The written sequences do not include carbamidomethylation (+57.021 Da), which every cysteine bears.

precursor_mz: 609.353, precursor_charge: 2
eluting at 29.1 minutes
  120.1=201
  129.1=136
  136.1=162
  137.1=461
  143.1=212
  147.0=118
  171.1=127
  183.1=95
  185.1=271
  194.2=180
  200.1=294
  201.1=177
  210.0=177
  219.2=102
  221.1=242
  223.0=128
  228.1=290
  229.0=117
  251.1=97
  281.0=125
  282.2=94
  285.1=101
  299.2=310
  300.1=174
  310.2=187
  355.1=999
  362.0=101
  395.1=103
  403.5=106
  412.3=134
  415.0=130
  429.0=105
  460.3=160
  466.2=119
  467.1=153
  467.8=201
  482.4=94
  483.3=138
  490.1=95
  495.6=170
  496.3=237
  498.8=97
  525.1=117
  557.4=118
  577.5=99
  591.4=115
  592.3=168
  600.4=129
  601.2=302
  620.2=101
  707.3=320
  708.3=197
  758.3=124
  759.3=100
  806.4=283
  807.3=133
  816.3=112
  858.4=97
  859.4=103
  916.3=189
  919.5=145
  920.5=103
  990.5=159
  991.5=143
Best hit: NLALVSHGGAIR[+10.0083] (prob. 99%)
Mods: a heavy SILAC label on R12
Formula: C46[13C]6H90N14[15N]4O15
Cleavages seen: 7 of 11
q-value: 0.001
Protein: Broad-specificity phosphatase YOR283W (YOR283W, Q12040)
Organism: Saccharomyces cerevisiae
Precursor neutral mass: 1216.691 Da
Residues the ladder does not order: N1-L2, G8-I11
Peak identities:
185.1,y1
483.3,y5
620.2,y6
707.3,y7
806.4,y8
919.5,y9
460.3,y9^2
990.5,y10
228.1,b2
299.2,b3
412.3,b4
466.2,y5-17
200.1,a2
600.4,parent-18^2
601.2,parent-17^2
807.3,y8 13C

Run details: Source organism: Saccharomyces cerevisiae. Experimental condition: material: chromatin fraction. The protease here was trypsin. For these measurements the instrument was Orbitrap Fusion and fragmentation was done by HCD. Expect fragment mass errors of up to 0.5 m/z.